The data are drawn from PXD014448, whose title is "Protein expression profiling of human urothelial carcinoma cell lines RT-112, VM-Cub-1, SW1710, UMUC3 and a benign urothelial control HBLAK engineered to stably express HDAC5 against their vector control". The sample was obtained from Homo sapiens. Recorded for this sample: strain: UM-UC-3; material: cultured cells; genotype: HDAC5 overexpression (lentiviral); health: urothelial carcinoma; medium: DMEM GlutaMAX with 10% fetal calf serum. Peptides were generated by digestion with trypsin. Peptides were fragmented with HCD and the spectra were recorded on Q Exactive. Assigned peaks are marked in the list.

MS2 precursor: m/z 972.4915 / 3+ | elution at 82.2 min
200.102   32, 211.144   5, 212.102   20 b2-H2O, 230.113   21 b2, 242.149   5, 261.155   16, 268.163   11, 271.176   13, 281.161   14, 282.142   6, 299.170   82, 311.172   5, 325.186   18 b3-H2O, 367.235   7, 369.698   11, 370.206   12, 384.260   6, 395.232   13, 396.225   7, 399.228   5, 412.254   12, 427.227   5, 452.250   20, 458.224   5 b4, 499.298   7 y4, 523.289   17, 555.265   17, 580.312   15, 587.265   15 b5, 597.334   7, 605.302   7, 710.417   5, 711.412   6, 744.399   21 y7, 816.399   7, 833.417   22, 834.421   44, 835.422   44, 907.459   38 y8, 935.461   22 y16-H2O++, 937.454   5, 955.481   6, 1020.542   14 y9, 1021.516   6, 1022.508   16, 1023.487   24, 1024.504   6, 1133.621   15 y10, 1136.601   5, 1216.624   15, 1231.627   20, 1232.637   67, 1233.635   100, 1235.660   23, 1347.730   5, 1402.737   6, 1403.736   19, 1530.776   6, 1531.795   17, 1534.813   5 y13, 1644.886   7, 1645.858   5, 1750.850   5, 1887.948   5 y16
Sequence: (cam)-ATLDEIQTVHSEYHTLLYGTSPLNR, 40% / something else, 60%
Measured neutral mass: 2914.453 Da